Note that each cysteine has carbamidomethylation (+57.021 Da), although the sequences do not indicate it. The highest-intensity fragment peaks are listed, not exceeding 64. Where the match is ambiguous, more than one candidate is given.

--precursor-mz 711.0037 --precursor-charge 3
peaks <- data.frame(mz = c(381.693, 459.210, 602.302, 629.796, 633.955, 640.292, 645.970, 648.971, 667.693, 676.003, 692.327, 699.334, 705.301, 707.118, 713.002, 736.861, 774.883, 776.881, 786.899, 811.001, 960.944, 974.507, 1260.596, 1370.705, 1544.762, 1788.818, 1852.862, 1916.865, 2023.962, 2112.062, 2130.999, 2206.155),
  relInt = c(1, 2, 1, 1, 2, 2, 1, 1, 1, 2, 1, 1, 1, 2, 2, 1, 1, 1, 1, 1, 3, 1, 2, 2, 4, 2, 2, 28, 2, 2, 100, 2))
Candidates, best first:
* TLEDEAK(+86.04)THEAQIQEM(+15.99)R (prob. 40%)
Peak identities:
  2130.999 p
  1916.865 y15
  459.210 b4
  1852.862 y15-CH4SO
  736.861 y11(2+)
  776.881 b13(2+)
  629.796 y10(2+)

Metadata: This sample is of Mus musculus origin. Conditions of this sample: material: kidney. Digestion: trypsin. The experiment used timsTOF Pro as its mass spectrometer. The peak lists were processed by MaxQuant, which moves fragments of known charge to their 1+ m/z.